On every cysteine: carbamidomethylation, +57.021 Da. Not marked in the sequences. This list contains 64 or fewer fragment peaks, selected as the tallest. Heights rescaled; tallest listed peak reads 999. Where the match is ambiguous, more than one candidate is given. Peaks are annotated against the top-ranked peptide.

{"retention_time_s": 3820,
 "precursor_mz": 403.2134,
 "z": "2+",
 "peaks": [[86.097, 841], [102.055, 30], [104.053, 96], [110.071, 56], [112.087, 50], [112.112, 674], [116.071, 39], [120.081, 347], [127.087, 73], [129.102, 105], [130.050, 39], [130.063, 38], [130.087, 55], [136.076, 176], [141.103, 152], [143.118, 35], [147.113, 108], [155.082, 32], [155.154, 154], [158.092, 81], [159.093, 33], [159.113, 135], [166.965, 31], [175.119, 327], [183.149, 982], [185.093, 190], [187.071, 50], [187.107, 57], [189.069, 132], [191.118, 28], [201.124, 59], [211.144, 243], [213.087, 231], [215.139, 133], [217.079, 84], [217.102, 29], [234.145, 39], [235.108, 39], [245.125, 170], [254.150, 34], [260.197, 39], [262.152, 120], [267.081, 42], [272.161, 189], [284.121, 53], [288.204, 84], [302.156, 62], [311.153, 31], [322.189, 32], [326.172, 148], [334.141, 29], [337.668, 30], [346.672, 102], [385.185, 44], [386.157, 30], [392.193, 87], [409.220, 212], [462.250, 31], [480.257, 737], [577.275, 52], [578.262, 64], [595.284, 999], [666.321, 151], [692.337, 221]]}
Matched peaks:
86.097  imm(L/I)
112.087  imm(R-NH3)
112.112  a1
120.081  imm(F)
158.092  y1-NH3
175.119  y1
183.149  a2
187.071  internal AD
211.144  b2
235.108  internal FS
245.125  y2-NH3
262.152  y2
326.172  b3
334.141  internal DAF
392.193  y3-NH3
409.220  y3
462.250  y4-H2O
480.257  y4
577.275  y5-H2O
578.262  y5-NH3
595.284  y5
666.321  y6
Shortlist: {"[Delta:H(2)C(2)]-LADAFSR": "fairly confident"}
PTMs: an acetaldehyde adduct on the N-terminus
Calculated mass: 804.4130 Da
Error: -0.9 ppm
Explained intensity: 66%
Bonds covered: 6 of 6
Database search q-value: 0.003
Neutral mass: 804.412 Da
Residues whose order the peaks leave open: none

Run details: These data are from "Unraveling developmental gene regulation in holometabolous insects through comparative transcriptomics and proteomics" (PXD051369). The biological source of the sample is Bombyx mori. Conditions of this sample: material: whole animal; time: egg, freshly laid (white); stage: egg. Proteolytic enzyme: trypsin. Fragmentation was carried out by HCD, with Orbitrap Exploris 480 as the instrument.